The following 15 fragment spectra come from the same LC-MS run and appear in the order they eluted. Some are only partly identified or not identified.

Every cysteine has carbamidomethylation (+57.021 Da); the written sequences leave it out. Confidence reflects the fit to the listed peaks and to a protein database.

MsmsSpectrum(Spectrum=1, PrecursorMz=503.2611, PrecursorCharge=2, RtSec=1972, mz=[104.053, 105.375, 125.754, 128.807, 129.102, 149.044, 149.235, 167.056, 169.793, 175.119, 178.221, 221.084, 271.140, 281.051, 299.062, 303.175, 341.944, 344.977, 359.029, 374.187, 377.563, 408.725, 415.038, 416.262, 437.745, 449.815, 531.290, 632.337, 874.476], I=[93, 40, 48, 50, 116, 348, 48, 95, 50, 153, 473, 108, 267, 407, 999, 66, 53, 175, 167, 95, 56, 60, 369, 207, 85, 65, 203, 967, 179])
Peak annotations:
175.119 y1
303.175 y2
416.262 y3
531.290 y4
632.337 y5
874.476 y6
437.745 y6++
374.187 b2
104.053 immonium M
Best match: MK[GG]TDIQR (prob. 0.99)

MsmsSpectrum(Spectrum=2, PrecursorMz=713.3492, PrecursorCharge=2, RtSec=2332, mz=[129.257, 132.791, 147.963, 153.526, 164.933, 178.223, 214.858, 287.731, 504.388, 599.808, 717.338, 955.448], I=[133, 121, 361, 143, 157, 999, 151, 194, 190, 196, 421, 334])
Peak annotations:
717.338 y6
955.448 y8
Best match: DLK[GG]THPEVCGR (prob. 0.60)

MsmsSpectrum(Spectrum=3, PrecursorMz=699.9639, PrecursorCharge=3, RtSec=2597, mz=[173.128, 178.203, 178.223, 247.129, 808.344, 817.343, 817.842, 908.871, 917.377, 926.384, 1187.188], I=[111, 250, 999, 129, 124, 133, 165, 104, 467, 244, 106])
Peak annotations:
247.129 y2
817.343 b13++
926.384 b15++
808.344 b13-H2O++
917.377 b15-H2O++
817.842 b13++ isotope
Best match: EGDTKDK[GG]KDEEEDMSLD (prob. 0.20) / EGDTKDKK[GG]DEEEDMSLD (prob. 0.20) / EGDTK[GG]DKKDEEEDMSLD (prob. 0.20)

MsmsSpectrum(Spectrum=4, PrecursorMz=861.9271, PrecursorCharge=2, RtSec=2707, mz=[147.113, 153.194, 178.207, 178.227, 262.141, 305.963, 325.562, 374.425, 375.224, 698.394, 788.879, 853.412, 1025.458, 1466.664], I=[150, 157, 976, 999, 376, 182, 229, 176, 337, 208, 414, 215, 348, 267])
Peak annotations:
147.113 y1
262.141 y2
375.224 y3
1025.458 y8
698.394 b5
788.879 b12++
853.412 precursor-NH3++
Best match: KQQAK[GG]FDECVLDK (prob. 0.70) / K[GG]QQAKFDECVLDK (prob. 0.20)

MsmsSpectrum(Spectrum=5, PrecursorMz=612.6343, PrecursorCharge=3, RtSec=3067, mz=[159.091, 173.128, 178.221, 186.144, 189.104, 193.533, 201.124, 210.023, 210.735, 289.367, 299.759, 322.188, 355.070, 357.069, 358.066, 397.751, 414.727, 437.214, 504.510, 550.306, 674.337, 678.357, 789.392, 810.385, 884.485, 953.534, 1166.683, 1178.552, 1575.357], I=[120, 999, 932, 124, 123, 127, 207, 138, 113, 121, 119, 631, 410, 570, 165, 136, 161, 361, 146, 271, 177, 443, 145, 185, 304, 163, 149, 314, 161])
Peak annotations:
322.188 y2
437.214 y3
550.306 y4
678.357 y5
1178.552 y9
201.124 b2
789.392 y6-NH3
173.128 a2
Best match: SLQSK[GG]DEQQQLDFR (prob. 0.90)

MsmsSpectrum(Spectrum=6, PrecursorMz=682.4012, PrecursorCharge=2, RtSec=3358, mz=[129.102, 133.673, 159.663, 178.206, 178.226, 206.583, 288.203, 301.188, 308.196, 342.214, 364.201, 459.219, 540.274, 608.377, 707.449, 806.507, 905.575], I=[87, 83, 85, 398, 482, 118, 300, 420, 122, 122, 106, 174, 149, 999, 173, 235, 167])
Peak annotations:
301.188 y3
608.377 y6
707.449 y7
806.507 y8
905.575 y9
459.219 b3
129.102 y1-H2O
540.274 b4-H2O
308.196 int(PPL)
342.214 int(K[GG]V)
Best match: ESK[GG]VVVPPLPGK (prob. 0.90)

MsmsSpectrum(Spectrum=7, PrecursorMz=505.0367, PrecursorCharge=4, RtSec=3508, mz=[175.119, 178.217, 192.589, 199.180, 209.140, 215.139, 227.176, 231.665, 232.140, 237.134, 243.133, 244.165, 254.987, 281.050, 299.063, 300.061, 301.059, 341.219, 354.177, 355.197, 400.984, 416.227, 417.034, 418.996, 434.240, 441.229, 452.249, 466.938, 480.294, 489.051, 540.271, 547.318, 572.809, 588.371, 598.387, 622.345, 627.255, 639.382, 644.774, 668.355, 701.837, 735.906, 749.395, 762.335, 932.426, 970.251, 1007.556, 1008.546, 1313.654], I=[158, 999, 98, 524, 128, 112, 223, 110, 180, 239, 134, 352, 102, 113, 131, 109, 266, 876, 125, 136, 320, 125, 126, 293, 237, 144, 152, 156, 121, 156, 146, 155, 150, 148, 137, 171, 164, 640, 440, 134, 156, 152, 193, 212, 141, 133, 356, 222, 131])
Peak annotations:
668.355 y6
1007.556 y8
572.809 y9++
622.345 y10++
735.906 y12++
434.240 b4
547.318 b5
416.227 b4-H2O
Best match: KFGTINIVHPK[GG]LGSYTK (prob. 0.60) / KFGTINIVHPKLGSYTK[GG] (prob. 0.30)

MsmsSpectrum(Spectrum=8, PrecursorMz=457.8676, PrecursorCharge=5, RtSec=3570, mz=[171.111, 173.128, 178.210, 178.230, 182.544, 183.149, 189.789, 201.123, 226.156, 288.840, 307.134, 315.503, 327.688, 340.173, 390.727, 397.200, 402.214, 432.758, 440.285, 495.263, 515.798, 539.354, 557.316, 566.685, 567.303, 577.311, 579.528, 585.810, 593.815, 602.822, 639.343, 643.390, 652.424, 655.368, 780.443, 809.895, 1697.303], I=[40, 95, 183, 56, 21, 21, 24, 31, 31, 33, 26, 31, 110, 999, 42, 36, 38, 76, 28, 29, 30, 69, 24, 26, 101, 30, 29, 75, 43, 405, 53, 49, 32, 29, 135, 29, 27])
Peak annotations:
557.316 y4
327.688 y5++
432.758 y7++
288.840 y7+++
639.343 y11++
226.156 b2
440.285 b4
539.354 b5
Best match: KPLTVLNK[GG]GLENPLPERPR (prob. 0.90)

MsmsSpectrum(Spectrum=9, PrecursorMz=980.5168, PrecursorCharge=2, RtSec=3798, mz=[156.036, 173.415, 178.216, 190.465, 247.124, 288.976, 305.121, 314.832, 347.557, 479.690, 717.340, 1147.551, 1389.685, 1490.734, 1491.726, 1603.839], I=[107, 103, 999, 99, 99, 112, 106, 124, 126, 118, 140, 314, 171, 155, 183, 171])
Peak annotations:
717.340 y5
1147.551 y9
1389.685 y10
1490.734 y11
1603.839 y12
1491.726 y11 isotope
Best match: AATILTK[GG]STLENQNWR (prob. 0.90)

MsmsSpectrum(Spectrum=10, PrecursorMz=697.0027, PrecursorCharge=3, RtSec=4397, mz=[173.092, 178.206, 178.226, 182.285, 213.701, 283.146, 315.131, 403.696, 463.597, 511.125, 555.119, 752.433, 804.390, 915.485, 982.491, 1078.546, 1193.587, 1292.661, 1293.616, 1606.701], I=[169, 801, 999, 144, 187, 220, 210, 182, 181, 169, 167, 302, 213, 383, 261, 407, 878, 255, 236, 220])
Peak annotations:
752.433 y5
915.485 y6
1078.546 y7
1193.587 y8
1292.661 y9
173.092 b2
315.131 int(GEQ)
Best match: ATFYGEQVDYYK[GG]SYIK (prob. 0.85)

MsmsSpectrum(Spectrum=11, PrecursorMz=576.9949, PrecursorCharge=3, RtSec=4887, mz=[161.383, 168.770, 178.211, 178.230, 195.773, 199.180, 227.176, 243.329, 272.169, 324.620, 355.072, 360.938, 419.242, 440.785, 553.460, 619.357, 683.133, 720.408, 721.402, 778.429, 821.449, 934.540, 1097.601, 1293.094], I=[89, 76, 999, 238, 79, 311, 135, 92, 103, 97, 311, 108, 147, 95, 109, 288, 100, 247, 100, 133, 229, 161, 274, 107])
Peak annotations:
272.169 y2
419.242 y3
619.357 y5
720.408 y6
821.449 y7
934.540 y8
1097.601 y9
227.176 b2
778.429 b5-NH3
199.180 a2
Best match: ILYK[GG]YLTTSLFPR (prob. 0.99)

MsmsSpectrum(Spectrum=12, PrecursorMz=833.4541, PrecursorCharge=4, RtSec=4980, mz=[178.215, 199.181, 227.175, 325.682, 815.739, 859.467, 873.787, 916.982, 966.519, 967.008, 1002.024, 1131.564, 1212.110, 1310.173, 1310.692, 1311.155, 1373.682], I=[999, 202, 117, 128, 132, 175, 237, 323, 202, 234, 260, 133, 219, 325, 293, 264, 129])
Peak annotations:
859.467 y15++
916.982 y16++
966.519 y17++
1002.024 y18++
1212.110 y21++
1310.173 y23++
873.787 y23+++
227.175 b2
199.181 a2
Best match: LISLLTAPVYEQAVDGGPGLHK[GG]QVFHSLAR (prob. 0.60)

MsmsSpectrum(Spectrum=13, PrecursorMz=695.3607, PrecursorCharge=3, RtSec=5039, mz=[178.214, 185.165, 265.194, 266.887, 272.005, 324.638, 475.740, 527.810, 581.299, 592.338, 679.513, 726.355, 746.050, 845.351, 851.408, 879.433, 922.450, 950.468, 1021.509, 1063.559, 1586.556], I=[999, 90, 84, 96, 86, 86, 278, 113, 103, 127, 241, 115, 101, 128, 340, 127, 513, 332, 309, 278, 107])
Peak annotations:
851.408 y6
922.450 y7
1021.509 y8
879.433 b9
950.468 b10
475.740 b10++
1063.559 b11
Best match: GLGHQVATDALVAMEK[GG]AMK (prob. 0.85)

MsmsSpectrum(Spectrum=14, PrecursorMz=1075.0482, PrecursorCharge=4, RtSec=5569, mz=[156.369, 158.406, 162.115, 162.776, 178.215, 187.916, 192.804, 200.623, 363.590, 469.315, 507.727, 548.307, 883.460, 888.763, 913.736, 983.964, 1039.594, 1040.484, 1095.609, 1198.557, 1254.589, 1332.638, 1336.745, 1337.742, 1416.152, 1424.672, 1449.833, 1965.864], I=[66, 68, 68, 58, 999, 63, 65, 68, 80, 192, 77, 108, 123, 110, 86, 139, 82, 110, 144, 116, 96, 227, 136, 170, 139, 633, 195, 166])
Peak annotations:
1424.672 y11
1332.638 y23++
888.763 y23+++
469.315 b3
1095.609 b9
548.307 b9++
1336.745 b11
1449.833 b12
1416.152 y25-NH3++
1337.742 b11 isotope
Best match: K[GG]IIPTLEEGLQLPSPTATSQLPLESDAVECLNYQHYK (prob. 0.60)

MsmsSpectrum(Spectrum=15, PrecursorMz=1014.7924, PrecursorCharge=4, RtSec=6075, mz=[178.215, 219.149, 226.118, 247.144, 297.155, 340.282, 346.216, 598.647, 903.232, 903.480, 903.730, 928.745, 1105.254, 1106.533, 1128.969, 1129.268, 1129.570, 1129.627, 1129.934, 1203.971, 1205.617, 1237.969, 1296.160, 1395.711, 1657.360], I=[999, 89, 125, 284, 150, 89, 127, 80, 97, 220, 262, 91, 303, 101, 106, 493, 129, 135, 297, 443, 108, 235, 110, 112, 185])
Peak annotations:
1296.160 y22++
1395.711 y24++
1657.360 y29++
1105.254 y29+++
1203.971 y32+++
247.144 b2
346.216 b3
1205.617 y21-H2O++
219.149 a2
297.155 int(PQA)
Best match: VFVTPQAPLEAIQAYLAGHYRVPK[GG]QTLSAAAVFNDR (prob. 0.60)

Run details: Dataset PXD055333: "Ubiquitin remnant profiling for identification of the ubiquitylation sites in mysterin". Biological source: Homo sapiens. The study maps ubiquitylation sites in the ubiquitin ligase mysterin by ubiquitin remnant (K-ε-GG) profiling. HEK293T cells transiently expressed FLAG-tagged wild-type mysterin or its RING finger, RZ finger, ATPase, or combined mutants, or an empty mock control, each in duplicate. The sample: strain: HEK293T; material: cells; genotype: mysterin RZ finger mutant (H4509A) overexpression; extract: K-ε-GG ubiquitin remnant peptide enrichment. For digestion, trypsin was used. The spectra come from Orbitrap Fusion Lumos, and fragmentation was by HCD.